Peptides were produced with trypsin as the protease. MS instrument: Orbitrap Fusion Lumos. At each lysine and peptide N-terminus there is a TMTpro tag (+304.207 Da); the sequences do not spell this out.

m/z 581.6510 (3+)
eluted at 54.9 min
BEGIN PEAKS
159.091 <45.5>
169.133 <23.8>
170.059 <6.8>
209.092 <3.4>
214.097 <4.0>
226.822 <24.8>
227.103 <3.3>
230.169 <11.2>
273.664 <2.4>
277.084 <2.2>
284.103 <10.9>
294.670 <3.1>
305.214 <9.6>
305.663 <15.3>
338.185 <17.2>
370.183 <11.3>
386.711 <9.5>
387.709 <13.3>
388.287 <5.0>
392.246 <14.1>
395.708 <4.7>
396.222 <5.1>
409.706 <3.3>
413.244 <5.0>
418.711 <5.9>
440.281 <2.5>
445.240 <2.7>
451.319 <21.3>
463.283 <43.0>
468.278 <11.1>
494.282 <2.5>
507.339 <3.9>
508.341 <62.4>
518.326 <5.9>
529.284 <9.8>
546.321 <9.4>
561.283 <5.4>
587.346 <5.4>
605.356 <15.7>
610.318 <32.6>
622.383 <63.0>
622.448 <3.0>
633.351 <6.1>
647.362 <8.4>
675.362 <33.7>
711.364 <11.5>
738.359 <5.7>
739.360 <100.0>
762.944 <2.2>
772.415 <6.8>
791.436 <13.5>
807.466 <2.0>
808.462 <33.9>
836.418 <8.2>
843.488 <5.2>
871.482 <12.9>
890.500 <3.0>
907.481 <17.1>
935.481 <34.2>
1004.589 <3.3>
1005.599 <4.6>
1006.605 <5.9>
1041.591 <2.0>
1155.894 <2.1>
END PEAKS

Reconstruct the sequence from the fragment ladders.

For precursor m/z 581.6510 and charge 3+: neutral mass 1741.931 Da.

y series, reading in from the C-terminus, initial value water plus a proton (19.018):
y1 451.319: +432.301 = K(+304.21)
y2 508.341: +57.022 = G
y3 622.383: +114.042 = N
y4 808.462: +186.079 = W
y6 1004.589: +196.127 = a gap (could be P + V, in either order)
Delta (MH+ - last y): 738.35 = an unassigned stretch

Series: b; read from: N-terminus; start: a proton (1.007):
b1 392.246: +391.239 = S with the terminal +304.21
b2 463.283: +71.037 = A
b3 610.318: +147.035 = M(+15.99)
b4 739.360: +129.042 = E
b5 836.418: +97.058 = P
b6 935.481: +99.063 = V

SAM[+15.9949]EPVWNGK matches; calculated mass 1741.932 Da.

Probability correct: 99%
Peaks accounted for: b(4)+ 739.360; y(3)+ 622.383; y(2)+ 508.341; imm W 159.091; b(2)+ 463.283; b(6)+ 935.481; y(4)+ 808.462; b(4)-CH4SO+ 675.362; b(3)+ 610.318; y(1)+ 451.319; a(6)+ 907.481; y(3)-NH3+ 605.356; b(1)+ 392.246; y(4)-NH3+ 791.436; b(6)-CH4SO+ 871.482; a(4)+ 711.364; tag ion 305.214; b(3)-CH4SO+ 546.321; b(5)+ 836.418; b(5)-CH4SO+ 772.415; y(4)-NH3++ 396.222; internal-EP-H2O 209.092; y(6)+ 1004.589; internal-EP 227.103; y(5)-NH3+ 890.500; y(6)-NH3++ 494.282; internal-M[+15.9949]E 277.084